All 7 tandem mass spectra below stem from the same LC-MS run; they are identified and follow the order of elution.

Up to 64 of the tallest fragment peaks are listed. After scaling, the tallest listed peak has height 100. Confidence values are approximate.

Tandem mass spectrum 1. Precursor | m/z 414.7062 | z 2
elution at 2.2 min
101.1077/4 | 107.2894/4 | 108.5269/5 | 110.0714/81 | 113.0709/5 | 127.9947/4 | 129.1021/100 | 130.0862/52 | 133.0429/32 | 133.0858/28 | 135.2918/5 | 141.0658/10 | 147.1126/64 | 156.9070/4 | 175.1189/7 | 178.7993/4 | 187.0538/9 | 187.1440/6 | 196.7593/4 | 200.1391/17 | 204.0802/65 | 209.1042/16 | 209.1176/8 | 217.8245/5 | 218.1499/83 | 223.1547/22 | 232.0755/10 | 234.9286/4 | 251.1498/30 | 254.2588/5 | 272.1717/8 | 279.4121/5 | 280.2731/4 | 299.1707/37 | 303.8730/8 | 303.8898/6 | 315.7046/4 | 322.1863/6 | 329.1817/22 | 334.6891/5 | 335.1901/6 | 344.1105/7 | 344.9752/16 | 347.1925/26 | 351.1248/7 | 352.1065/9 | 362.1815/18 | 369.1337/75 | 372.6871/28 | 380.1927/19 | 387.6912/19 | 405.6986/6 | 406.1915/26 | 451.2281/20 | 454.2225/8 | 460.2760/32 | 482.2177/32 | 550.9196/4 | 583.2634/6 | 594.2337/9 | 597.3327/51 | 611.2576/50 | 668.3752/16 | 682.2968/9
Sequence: C[Carbamidomethyl]AHIEAK
Certainty: 99%
Elemental formula: C34H57N11O11S
Precursor mass error: +2.3 ppm
Observed mass: 827.398 Da
Residues whose order the peaks leave open: none
Annotation: 101.1077 -> imm(K), 110.0714 -> imm(H), 129.1021 -> y(1)-H2O, 130.0862 -> y(1)-NH3, 133.0429 -> a(1), 147.1126 -> y(1), 200.1391 -> y(2)-H2O, 204.0802 -> a(2), 209.1042 -> int AH, 218.1499 -> y(2), 223.1547 -> int HI-CO, 232.0755 -> b(2), 251.1498 -> int HI, 299.1707 -> y(5)++, 322.1863 -> int AHI, 329.1817 -> y(3)-H2O, 334.6891 -> y(6)++, 347.1925 -> y(3), 351.1248 -> b(3)-H2O, 362.1815 -> int HIE-H2O, 369.1337 -> b(3), 380.1927 -> int HIE, 405.6986 -> precursor-H2O++, 406.1915 -> precursor-NH3++, 451.2281 -> int AHIE, 454.2225 -> a(4), 460.2760 -> y(4), 482.2177 -> b(4), 583.2634 -> a(5), 597.3327 -> y(5), 611.2576 -> b(5), 668.3752 -> y(6), 682.2968 -> b(6)

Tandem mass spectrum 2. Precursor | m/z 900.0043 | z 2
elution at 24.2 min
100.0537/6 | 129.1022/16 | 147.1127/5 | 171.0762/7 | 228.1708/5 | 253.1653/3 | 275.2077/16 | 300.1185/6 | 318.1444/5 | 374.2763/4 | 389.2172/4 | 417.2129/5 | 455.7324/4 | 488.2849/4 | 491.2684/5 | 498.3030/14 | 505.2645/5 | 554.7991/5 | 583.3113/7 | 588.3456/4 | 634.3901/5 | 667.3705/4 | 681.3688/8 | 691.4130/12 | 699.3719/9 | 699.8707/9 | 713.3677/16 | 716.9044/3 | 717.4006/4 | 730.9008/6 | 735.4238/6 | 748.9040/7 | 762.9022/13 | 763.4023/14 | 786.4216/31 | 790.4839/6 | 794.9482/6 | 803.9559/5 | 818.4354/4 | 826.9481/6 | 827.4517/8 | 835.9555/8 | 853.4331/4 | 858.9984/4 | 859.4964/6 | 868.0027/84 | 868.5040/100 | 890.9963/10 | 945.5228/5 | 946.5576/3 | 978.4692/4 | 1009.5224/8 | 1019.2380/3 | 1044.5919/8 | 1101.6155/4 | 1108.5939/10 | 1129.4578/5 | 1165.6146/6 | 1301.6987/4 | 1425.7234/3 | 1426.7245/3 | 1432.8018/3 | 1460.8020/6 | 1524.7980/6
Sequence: IRIDAM[Oxidation]HGVVGPYVKK
Certainty: 99%
Elemental formula: C81H135N23O21S
Precursor mass error: +0.9 ppm
Observed mass: 1797.994 Da
Residues whose order the peaks leave open: I1-D4, A5-H7, P12-Y13
Annotation: 129.1022 -> y(1)-H2O, 147.1127 -> y(1), 253.1653 -> b(2)-NH3, 275.2077 -> y(2), 318.1444 -> int GPY, 374.2763 -> y(3), 417.2129 -> int VGPY, 455.7324 -> b(8)++, 488.2849 -> int PYVK, 498.3030 -> b(4), 505.2645 -> b(9)++, 554.7991 -> b(10)++, 583.3113 -> b(11)++, 634.3901 -> y(5), 691.4130 -> y(6), 713.3677 -> b(13)++, 762.9022 -> b(14)++, 763.4023 -> b(14)++ isotope, 790.4839 -> y(7), 818.4354 -> b(15)-NH3++, 826.9481 -> b(15)++, 827.4517 -> b(15)++ isotope, 853.4331 -> b(7), 868.0027 -> precursor-CH4SO++, 868.5040 -> precursor-CH4SO++ isotope, 890.9963 -> precursor-H2O++, 945.5228 -> b(9)-CH4SO, 1009.5224 -> b(9), 1044.5919 -> b(10)-CH4SO, 1101.6155 -> b(11)-CH4SO, 1108.5939 -> b(10), 1165.6146 -> b(11), 1301.6987 -> y(12), 1425.7234 -> b(13), 1426.7245 -> b(13) isotope, 1460.8020 -> b(14)-CH4SO, 1524.7980 -> b(14)

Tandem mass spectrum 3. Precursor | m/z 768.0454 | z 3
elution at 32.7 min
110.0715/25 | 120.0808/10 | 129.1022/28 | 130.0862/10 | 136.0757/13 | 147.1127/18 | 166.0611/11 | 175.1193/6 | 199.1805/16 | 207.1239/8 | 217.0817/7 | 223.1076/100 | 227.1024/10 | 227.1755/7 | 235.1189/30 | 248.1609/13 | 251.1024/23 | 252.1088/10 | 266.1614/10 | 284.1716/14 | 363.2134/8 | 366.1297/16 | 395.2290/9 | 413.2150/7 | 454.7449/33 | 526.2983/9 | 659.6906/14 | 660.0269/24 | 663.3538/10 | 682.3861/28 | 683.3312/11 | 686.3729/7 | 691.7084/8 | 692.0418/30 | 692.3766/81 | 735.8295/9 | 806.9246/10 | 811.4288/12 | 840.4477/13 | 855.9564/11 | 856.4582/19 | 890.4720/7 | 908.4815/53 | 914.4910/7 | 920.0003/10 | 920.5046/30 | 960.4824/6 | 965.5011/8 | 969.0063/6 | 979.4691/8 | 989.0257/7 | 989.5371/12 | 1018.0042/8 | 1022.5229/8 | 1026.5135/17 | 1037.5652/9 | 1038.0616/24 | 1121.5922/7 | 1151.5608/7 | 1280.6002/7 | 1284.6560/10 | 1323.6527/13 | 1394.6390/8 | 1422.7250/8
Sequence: SYDTGEVKVTAENPEGVIEHK
Certainty: 99%
Elemental formula: C99H156N26O37
Precursor mass error: +0.8 ppm
Observed mass: 2301.114 Da
Residues whose order the peaks leave open: S1-Y2, T4-K8, T10-A11, G16-V17
Annotation: 110.0715 -> imm(H), 129.1022 -> y(1)-H2O, 130.0862 -> y(1)-NH3, 136.0757 -> imm(Y), 147.1127 -> y(1), 217.0817 -> int DT, 223.1076 -> a(2), 227.1024 -> int PE, 251.1024 -> b(2), 266.1614 -> y(2)-H2O, 284.1716 -> y(2), 366.1297 -> b(3), 413.2150 -> y(3), 454.7449 -> y(8)++, 526.2983 -> y(4), 682.3861 -> y(6), 811.4288 -> y(7), 890.4720 -> y(8)-H2O, 908.4815 -> y(8), 960.4824 -> y(18)-NH3++, 969.0063 -> y(18)++, 979.4691 -> b(9), 1018.0042 -> y(19)-NH3++, 1022.5229 -> y(9), 1026.5135 -> y(19)++, 1151.5608 -> b(11), 1280.6002 -> b(12), 1323.6527 -> y(12), 1394.6390 -> b(13), 1422.7250 -> y(13)

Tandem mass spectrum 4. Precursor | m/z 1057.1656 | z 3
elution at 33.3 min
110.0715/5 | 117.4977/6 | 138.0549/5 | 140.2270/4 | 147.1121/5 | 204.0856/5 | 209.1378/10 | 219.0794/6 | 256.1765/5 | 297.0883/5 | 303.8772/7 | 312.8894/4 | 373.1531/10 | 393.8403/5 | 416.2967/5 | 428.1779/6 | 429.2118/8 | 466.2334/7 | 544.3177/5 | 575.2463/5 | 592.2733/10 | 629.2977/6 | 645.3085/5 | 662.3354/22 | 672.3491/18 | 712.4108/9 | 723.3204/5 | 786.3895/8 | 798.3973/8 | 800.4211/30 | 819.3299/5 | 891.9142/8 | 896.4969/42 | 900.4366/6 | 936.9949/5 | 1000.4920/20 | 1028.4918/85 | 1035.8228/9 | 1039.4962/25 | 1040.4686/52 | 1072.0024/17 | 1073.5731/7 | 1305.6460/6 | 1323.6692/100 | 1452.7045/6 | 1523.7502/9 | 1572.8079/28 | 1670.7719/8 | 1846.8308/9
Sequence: MREAALNNQPM[Oxidation]QVM[Oxidation]AEPSNEPSPALFHK
Certainty: 90%
Elemental formula: C134H213N39O44S3
Precursor mass error: -1.3 ppm
Observed mass: 3168.475 Da
Residues whose order the peaks leave open: M1-L6, P10-V13, P17-E20, P21-S22, P23-A24, L25-H27
Annotation: 110.0715 -> imm(H), 147.1121 -> y(1), 219.0794 -> int M[Oxidation]A, 373.1531 -> int QPM[Oxidation], 428.1779 -> int EPSN, 544.3177 -> y(4), 662.3354 -> y(12)++, 672.3491 -> b(6), 712.4108 -> y(6), 786.3895 -> b(7), 896.4969 -> y(8), 900.4366 -> b(8), 1000.4920 -> a(9), 1028.4918 -> b(9), 1305.6460 -> y(12)-H2O, 1323.6692 -> y(12), 1452.7045 -> y(13), 1523.7502 -> y(14), 1670.7719 -> y(15), 1846.8308 -> b(16)

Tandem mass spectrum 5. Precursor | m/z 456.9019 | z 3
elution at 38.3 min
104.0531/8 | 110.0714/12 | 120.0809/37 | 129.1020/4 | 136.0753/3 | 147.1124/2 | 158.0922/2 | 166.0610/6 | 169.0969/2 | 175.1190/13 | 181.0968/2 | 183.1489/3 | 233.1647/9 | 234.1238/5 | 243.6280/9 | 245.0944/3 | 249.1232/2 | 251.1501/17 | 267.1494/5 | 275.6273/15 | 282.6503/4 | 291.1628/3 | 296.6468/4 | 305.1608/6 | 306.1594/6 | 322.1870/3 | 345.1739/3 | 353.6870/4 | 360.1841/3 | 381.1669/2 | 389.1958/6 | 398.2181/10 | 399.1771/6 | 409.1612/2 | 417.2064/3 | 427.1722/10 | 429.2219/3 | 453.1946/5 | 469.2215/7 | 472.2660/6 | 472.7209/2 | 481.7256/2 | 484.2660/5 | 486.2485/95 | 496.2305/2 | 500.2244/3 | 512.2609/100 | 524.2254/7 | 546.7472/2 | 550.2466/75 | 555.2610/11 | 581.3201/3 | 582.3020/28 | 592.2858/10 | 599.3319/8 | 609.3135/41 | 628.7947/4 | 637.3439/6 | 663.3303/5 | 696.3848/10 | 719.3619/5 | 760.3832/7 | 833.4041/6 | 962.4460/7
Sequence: IHFNPPLPM[Oxidation]MR
Certainty: 90%
Alternatives: IHFNPPLPMM[Oxidation]R, 5%
Elemental formula: C62H97N17O14S2
Precursor mass error: -0.3 ppm
Observed mass: 1367.684 Da
Residues whose order the peaks leave open: I1-H2
Annotation under the best match: 104.0531 -> imm(M), 110.0714 -> imm(H), 120.0809 -> imm(F), 158.0922 -> y(1)-NH3, 175.1190 -> y(1), 243.6280 -> y(4)-CH4SO++, 245.0944 -> int PM[Oxidation], 251.1501 -> b(2), 275.6273 -> y(4)++, 296.6468 -> b(5)-NH3++, 305.1608 -> b(5)++, 306.1594 -> y(2), 345.1739 -> b(6)-NH3++, 353.6870 -> b(6)++, 389.1958 -> y(3)-CH4SO, 398.2181 -> b(3), 399.1771 -> int HFN, 429.2219 -> y(7)++, 453.1946 -> y(3), 484.2660 -> a(4), 486.2485 -> y(8)++, 496.2305 -> int HFNP, 512.2609 -> b(4), 550.2466 -> y(4), 581.3201 -> a(5), 592.2858 -> b(5)-NH3, 599.3319 -> y(5)-CH4SO, 609.3135 -> b(5), 663.3303 -> y(5), 696.3848 -> y(6)-CH4SO, 760.3832 -> y(6)

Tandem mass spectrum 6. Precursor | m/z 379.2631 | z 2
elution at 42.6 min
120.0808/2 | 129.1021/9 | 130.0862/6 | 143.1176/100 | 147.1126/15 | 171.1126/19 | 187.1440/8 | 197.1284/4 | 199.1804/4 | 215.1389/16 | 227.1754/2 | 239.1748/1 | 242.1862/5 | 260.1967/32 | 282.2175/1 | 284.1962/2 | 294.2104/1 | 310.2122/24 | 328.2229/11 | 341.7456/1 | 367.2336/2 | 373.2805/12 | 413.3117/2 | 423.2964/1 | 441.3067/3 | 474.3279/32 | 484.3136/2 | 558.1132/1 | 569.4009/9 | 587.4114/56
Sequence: GLLTILK
Certainty: 90%
Elemental formula: C36H68N8O9
Precursor mass error: +1.0 ppm
Observed mass: 756.512 Da
Residues whose order the peaks leave open: G1-L2
Annotation: 129.1021 -> y(1)-H2O, 130.0862 -> y(1)-NH3, 143.1176 -> a(2), 147.1126 -> y(1), 171.1126 -> b(2), 187.1440 -> int LT-CO, 197.1284 -> int LT-H2O, 199.1804 -> int LL-CO, 215.1389 -> int LT, 227.1754 -> int LL, 242.1862 -> y(2)-H2O, 260.1967 -> y(2), 284.1962 -> b(3), 294.2104 -> y(5)++, 310.2122 -> int LLT-H2O, 328.2229 -> int LLT, 341.7456 -> y(6)-H2O++, 367.2336 -> b(4)-H2O, 373.2805 -> y(3), 441.3067 -> int LLTI, 474.3279 -> y(4), 569.4009 -> y(5)-H2O, 587.4114 -> y(5)

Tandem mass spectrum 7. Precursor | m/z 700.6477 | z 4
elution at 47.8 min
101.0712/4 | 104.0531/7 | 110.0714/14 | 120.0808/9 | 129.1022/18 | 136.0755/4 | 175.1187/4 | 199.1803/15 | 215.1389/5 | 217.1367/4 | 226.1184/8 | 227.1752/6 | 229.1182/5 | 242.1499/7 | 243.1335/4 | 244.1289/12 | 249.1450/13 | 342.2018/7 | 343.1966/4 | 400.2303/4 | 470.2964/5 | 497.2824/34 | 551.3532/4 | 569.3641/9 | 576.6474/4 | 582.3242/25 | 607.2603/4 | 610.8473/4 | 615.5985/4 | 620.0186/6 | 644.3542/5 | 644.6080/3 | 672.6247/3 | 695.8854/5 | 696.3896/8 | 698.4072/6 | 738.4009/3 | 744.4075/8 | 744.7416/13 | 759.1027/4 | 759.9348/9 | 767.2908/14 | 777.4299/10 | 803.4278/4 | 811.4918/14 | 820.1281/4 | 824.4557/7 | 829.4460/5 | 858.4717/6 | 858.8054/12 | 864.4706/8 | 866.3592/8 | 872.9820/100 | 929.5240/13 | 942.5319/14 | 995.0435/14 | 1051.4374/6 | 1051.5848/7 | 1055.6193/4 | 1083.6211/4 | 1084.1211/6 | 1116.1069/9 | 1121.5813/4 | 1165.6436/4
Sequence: LLDKVELMLPEKLRPLYNHPAGPR
Certainty: 99%
Elemental formula: C128H211N35O33S
Precursor mass error: -0.4 ppm
Observed mass: 2798.562 Da
Residues whose order the peaks leave open: L13-R14, P15-N18, A21-P23
Annotation: 104.0531 -> imm(M), 110.0714 -> imm(H), 136.0755 -> imm(Y), 175.1187 -> y(1), 199.1803 -> a(2), 215.1389 -> int EL-CO, 226.1184 -> int PAG, 227.1752 -> b(2), 229.1182 -> int LD, 243.1335 -> int EL, 244.1289 -> int DK, 249.1450 -> y(5)++, 342.2018 -> b(3), 343.1966 -> int DKV, 400.2303 -> y(4), 470.2964 -> b(4), 497.2824 -> y(5), 551.3532 -> b(5)-H2O, 569.3641 -> b(5), 582.3242 -> y(15)+++, 620.0186 -> y(16)+++, 695.8854 -> y(12)++, 696.3896 -> precursor-NH3++++, 698.4072 -> b(6), 744.4075 -> y(19)+++, 744.7416 -> y(19)+++ isotope, 759.9348 -> y(13)++, 777.4299 -> y(20)+++, 811.4918 -> b(7), 820.1281 -> y(21)+++, 824.4557 -> y(14)++, 858.4717 -> y(22)+++, 858.8054 -> y(22)+++ isotope, 864.4706 -> y(15)-NH3++, 872.9820 -> y(15)++, 929.5240 -> y(16)++, 942.5319 -> b(8), 995.0435 -> y(17)++, 1051.5848 -> y(18)++, 1055.6193 -> b(9), 1083.6211 -> b(18)++, 1084.1211 -> b(18)++ isotope, 1116.1069 -> y(19)++, 1121.5813 -> y(10), 1165.6436 -> y(20)++
Probably co-isolated: GALMANFLTQGQVC[Carbamidomethyl]C[Carbamidomethyl]NGTR [z=3] - 242.1499 -> b(3), 607.2603 -> y(5), 767.2908 -> y(6), 866.3592 -> y(7), 1051.4374 -> y(9)

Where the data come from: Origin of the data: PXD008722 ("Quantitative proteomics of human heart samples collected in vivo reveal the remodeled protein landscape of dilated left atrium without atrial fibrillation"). The origin of the sample is Homo sapiens. Experimental condition: material: right atrium biopsy; clinical group: mitral valve regurgitation; fraction: 6. The protease used was trypsin. Mass spectrometer Q Exactive, fragmentation HCD.